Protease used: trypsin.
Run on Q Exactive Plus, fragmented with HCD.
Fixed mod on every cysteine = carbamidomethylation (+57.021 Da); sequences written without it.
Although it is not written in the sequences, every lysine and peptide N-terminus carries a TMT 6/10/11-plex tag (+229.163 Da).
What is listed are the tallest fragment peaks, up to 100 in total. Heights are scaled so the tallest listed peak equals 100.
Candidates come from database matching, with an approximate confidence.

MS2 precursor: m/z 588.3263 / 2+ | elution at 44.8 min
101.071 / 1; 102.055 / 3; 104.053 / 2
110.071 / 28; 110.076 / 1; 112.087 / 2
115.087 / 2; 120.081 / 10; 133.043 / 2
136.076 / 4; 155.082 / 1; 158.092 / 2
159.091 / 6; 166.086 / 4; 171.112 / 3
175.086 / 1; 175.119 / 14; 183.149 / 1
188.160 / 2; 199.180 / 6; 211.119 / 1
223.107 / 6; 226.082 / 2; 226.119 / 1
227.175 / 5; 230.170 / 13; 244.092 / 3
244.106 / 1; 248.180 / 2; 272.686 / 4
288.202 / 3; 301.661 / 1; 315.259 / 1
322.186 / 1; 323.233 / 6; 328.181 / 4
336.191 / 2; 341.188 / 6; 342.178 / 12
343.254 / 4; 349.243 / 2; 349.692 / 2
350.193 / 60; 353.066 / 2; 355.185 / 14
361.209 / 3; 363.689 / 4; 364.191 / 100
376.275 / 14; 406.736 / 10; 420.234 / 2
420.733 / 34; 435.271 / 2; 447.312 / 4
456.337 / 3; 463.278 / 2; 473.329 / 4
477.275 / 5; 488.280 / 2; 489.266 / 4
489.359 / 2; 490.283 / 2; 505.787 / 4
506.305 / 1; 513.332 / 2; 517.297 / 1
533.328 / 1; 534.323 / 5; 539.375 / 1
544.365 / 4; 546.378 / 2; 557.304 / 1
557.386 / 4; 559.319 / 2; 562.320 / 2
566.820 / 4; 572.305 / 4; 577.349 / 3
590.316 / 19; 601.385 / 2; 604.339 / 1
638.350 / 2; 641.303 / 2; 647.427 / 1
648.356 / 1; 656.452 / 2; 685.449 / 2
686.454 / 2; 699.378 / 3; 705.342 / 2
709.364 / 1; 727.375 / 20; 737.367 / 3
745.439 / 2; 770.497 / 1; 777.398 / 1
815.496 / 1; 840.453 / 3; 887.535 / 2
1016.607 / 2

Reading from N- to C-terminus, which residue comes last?
Phenylalanine, i.e. F.

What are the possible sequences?
MQTHLLGF
Reliability: 99%

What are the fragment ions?
166.086 [y1], 223.107 [y2], 336.191 [y3], 361.209 [b1], 489.266 [b2], 590.316 [b3], 727.375 [b4], 364.191 [b4++], 840.453 [b5], 420.733 [b5++], 477.275 [b6++], 505.787 [b7++], 572.305 [b3-H2O], 709.364 [b4-H2O], 355.185 [b4-H2O++], 562.320 [a3], 699.378 [a4], 171.112 [int LG], 199.180 [int LL-CO], 227.175 [int LL], 101.071 [imm(Q)], 104.053 [imm(M)], 110.071 [imm(H)], 120.081 [imm(F)], 230.170 [whole tag]

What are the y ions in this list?
y1, y2 and y3.

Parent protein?
5-methyltetrahydropteroyltriglutamate--homocysteine methyltransferase (metE, A0ABX6NJU3), residues 1 to 8.

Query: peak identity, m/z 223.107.
m/z 223.107 corresponds to y2, i.e. the last 2 residues (GF), charge 1+.